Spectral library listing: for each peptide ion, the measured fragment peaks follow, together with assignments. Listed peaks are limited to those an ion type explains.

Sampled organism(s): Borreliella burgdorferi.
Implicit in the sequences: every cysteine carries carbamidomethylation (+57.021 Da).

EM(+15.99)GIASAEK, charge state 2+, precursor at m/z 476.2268
m/z 84.045 intensidad 9 (Imm-E-H2O)
m/z 84.081 intensidad 9 (Imm-K-NH3)
m/z 86.097 intensidad 20 (Imm-L/I)
m/z 101.108 intensidad 1 (Imm-K)
m/z 102.055 intensidad 12 (a1)
m/z 129.103 intensidad 20 (y1-H2O)
m/z 130.087 intensidad 9 (y1-NH3)
m/z 141.066 intensidad 1 (internal-AS-H2O)
m/z 143.118 intensidad 16 (internal-GI-CO)
m/z 147.113 intensidad 24 (y1)
m/z 157.134 intensidad 1 (internal-IA-CO)
m/z 159.077 intensidad 4 (internal-AS)
m/z 171.113 intensidad 4 (internal-GI)
m/z 185.129 intensidad 2 (internal-IA)
m/z 201.087 intensidad 3 (internal-AE)
m/z 205.064 intensidad 1 (internal-M(+15.99)G)
m/z 212.103 intensidad 8 (internal-ASA-H2O)
m/z 213.087 intensidad 14 (b2-CH4SO)
m/z 230.114 intensidad 2 (internal-ASA)
m/z 242.151 intensidad 3 (internal-GIA)
m/z 258.145 intensidad 13 (y2-H2O)
m/z 259.075 intensidad 39 (b2-H2O)
m/z 270.109 intensidad 2 (b3-CH4SO)
m/z 276.156 intensidad 16 (y2)
m/z 277.086 intensidad 6 (b2)
m/z 288.120 intensidad 3 (internal-SAE)
m/z 316.097 intensidad 38 (b3-H2O)
m/z 318.149 intensidad 2 (internal-M(+15.99)GI)
m/z 329.183 intensidad 4 (y3-H2O)
m/z 334.108 intensidad 3 (b3)
m/z 347.193 intensidad 16 (y3)
m/z 359.157 intensidad 6 (internal-ASAE)
m/z 379.707 intensidad 8 (y8-CH4SO 2+)
m/z 411.706 intensidad 3 (y8 2+)
m/z 416.215 intensidad 2 (y4-H2O)
m/z 429.181 intensidad 10 (b4-H2O)
m/z 434.225 intensidad 41 (y4)
m/z 444.228 intensidad 1 (precursor-CH4SO 2+)
m/z 487.252 intensidad 8 (y5-H2O)
m/z 500.219 intensidad 2 (b5-H2O)
m/z 505.263 intensidad 98 (y5)
m/z 618.347 intensidad 10 (y6)
m/z 657.358 intensidad 5 (y7-H2O)
m/z 675.368 intensidad 100 (y7)
m/z 758.407 intensidad 2 (y8-CH4SO)
m/z 822.404 intensidad 2 (y8)
Certainty: 99%

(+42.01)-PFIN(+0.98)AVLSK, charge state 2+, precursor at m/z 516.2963
m/z 84.081 intensidad 44 (Imm-K-NH3)
m/z 86.096 intensidad 60 (Imm-L/I)
m/z 120.081 intensidad 36 (Imm-F)
m/z 129.102 intensidad 100 (y1-H2O)
m/z 130.086 intensidad 10 (y1-NH3)
m/z 147.113 intensidad 22 (y1)
m/z 216.134 intensidad 15 (y2-H2O)
m/z 234.145 intensidad 75 (y2)
m/z 329.219 intensidad 4 (y3-H2O)
m/z 347.230 intensidad 48 (y3)
m/z 446.299 intensidad 34 (y4)
m/z 500.300 intensidad 3 (y5-NH3)
m/z 685.354 intensidad 3 (b6)
m/z 780.429 intensidad 8 (b7-H2O)
m/z 798.438 intensidad 7 (b7)
m/z 875.499 intensidad 9 (y8-NH3)
Certainty: 90%

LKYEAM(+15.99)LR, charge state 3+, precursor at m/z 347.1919
m/z 84.044 intensidad 9 (Imm-E-H2O)
m/z 84.081 intensidad 50 (Imm-K-NH3)
m/z 86.096 intensidad 56 (Imm-L/I)
m/z 101.107 intensidad 3 (Imm-K)
m/z 102.055 intensidad 12 (Imm-E)
m/z 136.076 intensidad 100 (Imm-Y)
m/z 158.092 intensidad 7 (y1-NH3)
m/z 175.119 intensidad 29 (y1)
m/z 242.186 intensidad 2 (b2)
m/z 271.176 intensidad 4 (y2-NH3)
m/z 288.203 intensidad 25 (y2)
m/z 371.241 intensidad 12 (y3-CH4SO)
m/z 405.251 intensidad 2 (b3)
m/z 435.239 intensidad 6 (y3)
m/z 442.278 intensidad 16 (y4-CH4SO)
m/z 506.276 intensidad 6 (y4)
m/z 571.321 intensidad 20 (y5-CH4SO)
m/z 617.310 intensidad 4 (y5-H2O)
m/z 635.319 intensidad 7 (y5)
m/z 734.384 intensidad 20 (y6-CH4SO)
m/z 780.372 intensidad 2 (y6-H2O)
m/z 798.383 intensidad 7 (y6)
Certainty: 99%